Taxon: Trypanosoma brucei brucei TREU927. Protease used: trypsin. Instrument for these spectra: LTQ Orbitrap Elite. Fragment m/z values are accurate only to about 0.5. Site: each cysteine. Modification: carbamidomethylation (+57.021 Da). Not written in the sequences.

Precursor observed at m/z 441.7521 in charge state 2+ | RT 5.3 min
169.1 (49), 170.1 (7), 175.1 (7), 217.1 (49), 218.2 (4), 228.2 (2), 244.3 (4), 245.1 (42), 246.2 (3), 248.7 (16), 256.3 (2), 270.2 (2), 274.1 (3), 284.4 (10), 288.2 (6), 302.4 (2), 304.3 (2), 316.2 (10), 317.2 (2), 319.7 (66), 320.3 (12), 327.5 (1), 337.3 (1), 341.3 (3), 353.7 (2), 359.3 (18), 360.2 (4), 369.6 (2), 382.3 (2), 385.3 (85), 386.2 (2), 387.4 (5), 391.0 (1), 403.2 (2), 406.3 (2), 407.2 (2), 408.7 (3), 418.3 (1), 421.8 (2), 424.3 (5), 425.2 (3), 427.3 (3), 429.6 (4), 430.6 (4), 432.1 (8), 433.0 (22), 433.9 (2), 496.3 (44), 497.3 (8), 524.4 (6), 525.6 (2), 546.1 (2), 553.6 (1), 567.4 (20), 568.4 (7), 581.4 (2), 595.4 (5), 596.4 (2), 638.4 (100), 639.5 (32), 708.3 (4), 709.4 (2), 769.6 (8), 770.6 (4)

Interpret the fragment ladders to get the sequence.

Converting the precursor at m/z 441.7521 (2+) to neutral mass gives 881.490 Da.

y series, C-terminal end first, starting from the mass of water plus a proton (19.018):
y1 175.1: +156.1 = R
y3 359.3: +184.2 = possibly A + L/I, or P + S
y4 496.3: +137.0 = H
y5 567.4: +71.1 = A
y6 638.4: +71.0 = A
y7 769.6: +131.2 = M
Gap between the last y ion and the whole peptide (MH+): 112.9 = L/I

b series, N-terminal end first, starting from the mass of a proton (1.007):
b2 245.1: +244.1 = possibly D + E, or F + P, or L/I + M, or M(+15.99) + P
b3 316.2: +71.1 = A
b4 387.4: +71.2 = A
b5 524.4: +137.0 = H
b6 595.4: +71.0 = A
b7 708.3: +112.9 = L/I
(MH+ - H2O) less the final b ion: 156.2 = R

The peptide comes out as IMAAHALR, calculated mass 881.491 Da. Telling L from I takes more than these masses.

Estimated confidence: confident, 99%
Matched peaks: 175.1 = y1 +R; 359.3 = y3 +AL; 496.3 = y4 +H; 248.7 = y4++; 567.4 = y5 +A; 284.4 = y5++; 638.4 = y6 +A; 319.7 = y6++; 769.6 = y7 +M; 385.3 = y7++; 245.1 = b2 +IM; 316.2 = b3 +A; 387.4 = b4 +A; 524.4 = b5 +H; 595.4 = b6 +A; 708.3 = b7 +L; 341.3 = y3-H2O; 217.1 = a2; 433.0 = p-H2O++; 360.2 = y3 isotope; 497.3 = y4 isotope; 568.4 = y5 isotope; 596.4 = b6 isotope; 639.5 = y6 isotope; 709.4 = b7 isotope; 770.6 = y7 isotope